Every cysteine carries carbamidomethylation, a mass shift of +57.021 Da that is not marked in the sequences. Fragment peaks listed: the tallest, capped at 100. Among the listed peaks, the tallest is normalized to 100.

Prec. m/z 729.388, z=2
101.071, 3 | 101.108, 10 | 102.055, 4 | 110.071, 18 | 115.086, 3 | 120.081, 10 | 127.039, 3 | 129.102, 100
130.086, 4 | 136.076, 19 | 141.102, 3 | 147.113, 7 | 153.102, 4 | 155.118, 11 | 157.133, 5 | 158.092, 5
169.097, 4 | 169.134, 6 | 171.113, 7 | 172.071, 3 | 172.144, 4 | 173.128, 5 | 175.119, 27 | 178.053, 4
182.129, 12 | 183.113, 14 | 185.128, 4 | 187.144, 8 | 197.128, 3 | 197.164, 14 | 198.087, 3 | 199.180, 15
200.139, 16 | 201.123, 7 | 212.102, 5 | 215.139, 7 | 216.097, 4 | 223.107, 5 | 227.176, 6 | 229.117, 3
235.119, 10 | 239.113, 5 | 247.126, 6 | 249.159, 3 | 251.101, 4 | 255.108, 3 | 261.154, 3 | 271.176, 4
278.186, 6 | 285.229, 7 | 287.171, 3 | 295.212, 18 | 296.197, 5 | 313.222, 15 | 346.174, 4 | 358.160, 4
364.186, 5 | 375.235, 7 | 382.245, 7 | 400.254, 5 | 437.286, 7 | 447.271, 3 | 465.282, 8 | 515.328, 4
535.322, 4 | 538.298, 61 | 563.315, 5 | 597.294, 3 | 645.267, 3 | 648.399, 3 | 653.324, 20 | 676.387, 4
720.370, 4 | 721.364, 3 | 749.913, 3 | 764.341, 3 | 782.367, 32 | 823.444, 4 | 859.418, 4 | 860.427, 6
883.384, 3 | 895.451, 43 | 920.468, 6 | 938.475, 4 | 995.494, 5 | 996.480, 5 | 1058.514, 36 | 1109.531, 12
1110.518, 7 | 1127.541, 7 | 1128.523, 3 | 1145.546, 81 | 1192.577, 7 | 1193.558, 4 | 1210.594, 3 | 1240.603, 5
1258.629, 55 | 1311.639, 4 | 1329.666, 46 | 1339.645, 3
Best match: KALSYLEDYSLR
Estimated confidence: 0.99
Monoisotopic mass: 1456.7562 Da
From protein: Merozoite surface protein 1 (MSP1, Q8I0U8)
Neutral mass: 1456.761 Da
Order not shown by the fragments: S10-L11
Matched peaks: 1145.546 (y9+), 538.298 (y4+), 1258.629 (y10+), 1329.666 (y11+), 895.451 (y7+), 1058.514 (y8+), 782.367 (y6+), 175.119 (y1+), 653.324 (y5+), 136.076 (imm Y), 295.212 (b3-H2O+), 200.139 (b2+), 313.222 (b3+), 183.113 (b2-NH3+), 182.129 (b2-H2O+), 101.108 (a1+), 201.123 (internal-LS), 375.235 (y3+), 382.245 (b4-H2O+), 285.229 (a3+), 1127.541 (y9-H2O+), 920.468 (b8+), 400.254 (b4+), 296.197 (b3-NH3+), 364.186 (internal-LSY), 563.315 (b5+), 157.133 (internal-AL-CO), 158.092 (y1-NH3+), 223.107 (internal-SY-CO), 173.128 (internal-LS-CO), 251.101 (internal-SY), 185.128 (internal-AL), 346.174 (internal-LSY-H2O), 535.322 (a5+), 172.144 (a2+), 271.176 (y2-NH3+), 358.160 (internal-LED), 102.055 (imm E), 1128.523 (y9-NH3+)

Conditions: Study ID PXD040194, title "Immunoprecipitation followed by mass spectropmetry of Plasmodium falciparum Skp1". Organism(s): Plasmodium falciparum 3D7. enzyme=trypsin. Instrument used: Q Exactive HF. Fragmentation used: HCD.